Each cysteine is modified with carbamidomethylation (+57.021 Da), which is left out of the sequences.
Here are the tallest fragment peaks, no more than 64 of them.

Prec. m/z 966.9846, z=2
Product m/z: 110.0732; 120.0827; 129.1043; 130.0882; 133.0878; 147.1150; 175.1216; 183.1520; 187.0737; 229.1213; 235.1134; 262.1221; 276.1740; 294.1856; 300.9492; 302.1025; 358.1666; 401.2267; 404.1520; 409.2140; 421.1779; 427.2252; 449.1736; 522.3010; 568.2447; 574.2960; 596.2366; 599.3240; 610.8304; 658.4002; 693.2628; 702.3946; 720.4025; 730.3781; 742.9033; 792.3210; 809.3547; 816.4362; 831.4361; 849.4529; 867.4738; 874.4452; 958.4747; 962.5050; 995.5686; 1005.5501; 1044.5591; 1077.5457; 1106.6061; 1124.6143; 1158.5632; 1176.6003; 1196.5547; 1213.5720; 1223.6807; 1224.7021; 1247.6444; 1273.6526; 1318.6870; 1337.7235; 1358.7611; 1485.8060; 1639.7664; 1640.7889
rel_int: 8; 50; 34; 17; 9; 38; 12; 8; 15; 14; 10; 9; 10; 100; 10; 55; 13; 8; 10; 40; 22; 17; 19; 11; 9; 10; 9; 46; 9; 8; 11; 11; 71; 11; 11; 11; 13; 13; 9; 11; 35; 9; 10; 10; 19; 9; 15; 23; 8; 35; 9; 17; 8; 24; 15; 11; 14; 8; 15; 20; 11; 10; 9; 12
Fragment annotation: y1+ +K 147.1150; y2+ +F 294.1856; y3+ +D 409.2140; y4+ +I 522.3010; y6+ +PT 720.4025; y7+ +F 867.4738; y8+ +K 995.5686; y9+ +E 1124.6143; y10+ +V 1223.6807; y11+ +N 1337.7235; y12++ +F 742.9033; y13++ +F 816.4362; b2+ +GE 187.0737; b3+ +D 302.1025; b4+ +F 449.1736; b7+ +FNV 809.3547; b10+ +EKF 1213.5720; y1-H2O+ 129.1043; y1-NH3+ 130.0882; y2-H2O+ 276.1740; y6-H2O+ 702.3946; y9-H2O+ 1106.6061; b6-NH3+ 693.2628; a4+ 421.1779; prec-NH3++ 958.4747; int VE 229.1213; int FN 262.1221; int PTID 427.2252; int PTIDF 574.2960; Imm-F 120.0827
Hits:
* GEDFFNVEKFPTIDFK (99%)
Elemental formula: C92H129N19O27; Error: +12.5 ppm; Intensity explained: 65%; Protein's organism: Brochothrix thermosphacta; Observed mass: 1931.955 Da

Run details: Experimental condition: material: bacterial cells; medium: meat simulation medium; time: exponential growth phase. Digestion of the proteins employed trypsin. The mass spectrometer used was Q Exactive HF-X, with HCD as the fragmentation method.